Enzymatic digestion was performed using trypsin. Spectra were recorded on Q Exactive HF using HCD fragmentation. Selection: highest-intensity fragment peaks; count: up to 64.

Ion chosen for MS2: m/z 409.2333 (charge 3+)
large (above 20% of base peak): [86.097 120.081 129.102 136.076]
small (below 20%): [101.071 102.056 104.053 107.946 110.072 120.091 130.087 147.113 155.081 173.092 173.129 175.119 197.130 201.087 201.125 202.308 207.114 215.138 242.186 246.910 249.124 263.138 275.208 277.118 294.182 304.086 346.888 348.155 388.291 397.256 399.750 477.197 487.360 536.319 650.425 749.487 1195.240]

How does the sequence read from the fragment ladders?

The neutral mass is 1224.678 Da for the 3+ precursor at m/z 409.2333.

y fragments, read from the C-terminus, starting with one water and one proton (19.018):
y1 147.113: +128.095 = K
y2 275.208: +128.095 = K
y3 388.291: +113.083 = L/I
y4 487.360: +99.069 = V
y5 650.425: +163.065 = Y
y6 749.487: +99.062 = V
Step from the final y ion to the whole peptide (MH+): 476.20 = a gap of unknown composition

Here is the b series, read from the N-terminus and starting from a proton (1.007):
b2 277.118: +276.111 = possibly E + F
b3 348.155: +71.037 = A
b4 477.197: +129.042 = E

Reading, N- to C-terminus: <276.111>AEVYVLKK (unresolved stretches are given as masses). I and L are not distinguished.

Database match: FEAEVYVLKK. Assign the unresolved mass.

Gap 276.111 -> FE (276.111)
The peptide's calculated mass is 1224.675 Da.

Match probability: 99%
Peak labels: 86.097 (Imm-L/I) | 102.056 (Imm-E) | 120.081 (Imm-F) | 129.102 (y1-H2O) | 130.087 (y1-NH3) | 136.076 (Imm-Y) | 147.113 (y1) | 173.092 (int EA-CO) | 201.087 (int EA) | 242.186 (int LK) | 249.124 (a2) | 263.138 (int VY) | 275.208 (y2) | 277.118 (b2) | 348.155 (b3) | 388.291 (y3) | 477.197 (b4) | 487.360 (y4) | 650.425 (y5) | 749.487 (y6)